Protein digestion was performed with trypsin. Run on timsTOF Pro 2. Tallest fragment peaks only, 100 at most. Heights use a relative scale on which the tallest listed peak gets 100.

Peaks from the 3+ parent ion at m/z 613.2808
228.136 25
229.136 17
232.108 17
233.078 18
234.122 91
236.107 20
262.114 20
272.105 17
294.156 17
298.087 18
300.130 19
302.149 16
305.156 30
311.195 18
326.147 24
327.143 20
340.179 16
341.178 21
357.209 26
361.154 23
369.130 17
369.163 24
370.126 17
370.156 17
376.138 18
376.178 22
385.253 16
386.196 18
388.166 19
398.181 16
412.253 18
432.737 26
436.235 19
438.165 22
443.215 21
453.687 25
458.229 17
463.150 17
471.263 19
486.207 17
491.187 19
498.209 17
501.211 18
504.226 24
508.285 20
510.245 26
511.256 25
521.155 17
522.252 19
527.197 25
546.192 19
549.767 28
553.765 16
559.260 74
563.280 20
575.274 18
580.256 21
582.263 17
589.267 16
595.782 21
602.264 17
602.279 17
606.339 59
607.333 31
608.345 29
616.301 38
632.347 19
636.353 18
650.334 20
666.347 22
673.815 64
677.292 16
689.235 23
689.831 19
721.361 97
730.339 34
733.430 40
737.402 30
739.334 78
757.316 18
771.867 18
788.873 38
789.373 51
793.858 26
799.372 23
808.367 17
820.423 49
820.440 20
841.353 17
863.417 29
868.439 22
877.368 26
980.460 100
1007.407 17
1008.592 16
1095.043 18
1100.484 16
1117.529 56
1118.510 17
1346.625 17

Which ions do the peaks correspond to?
436.235 y3, 606.339 y5, 721.361 y6, 820.423 y7, 980.460 y8, 1117.529 y9, 1346.625 y12, 673.815 y12 2+, 739.334 y13 2+, 788.873 y14 2+, 575.274 y15 3+, 262.114 b2, 559.260 b10 2+, 305.156 y2-NH3, 730.339 y13-H2O 2+, 841.353 b8-NH3, 501.211 b9-NH3 2+, 1100.484 b10-NH3, 234.122 a2, 361.154 int MSAA, 789.373 y14 2+ iso1

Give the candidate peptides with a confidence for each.
NFVMSAAHC(+57.02)VN(+0.98)GLNFR (near certain)